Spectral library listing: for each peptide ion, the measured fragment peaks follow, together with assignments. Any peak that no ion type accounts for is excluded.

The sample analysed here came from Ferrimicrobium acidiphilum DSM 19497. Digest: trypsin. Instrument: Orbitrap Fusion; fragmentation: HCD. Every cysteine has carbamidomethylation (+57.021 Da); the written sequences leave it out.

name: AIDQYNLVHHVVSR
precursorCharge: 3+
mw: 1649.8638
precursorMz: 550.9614
mz: [157.1334, 185.1285, 244.0937, 367.7052, 530.8051, 597.3494, 612.3380, 612.8375, 667.3640, 667.8534, 676.3682, 725.3737, 733.8808, 734.3859, 833.4761]
intensity: [49, 15, 11, 6, 14, 12, 21, 30, 7, 12, 12, 14, 92, 100, 14]
annotation: ["a2", "b2", "int DQ", "y6²⁺", "y9²⁺", "y5", "y10²⁺", "y10²⁺ isotope", "y11-H2O²⁺", "y11-NH3²⁺", "y11²⁺", "y12-NH3²⁺", "y12²⁺", "y12²⁺ isotope", "y7"]
ID confidence: firm, 99%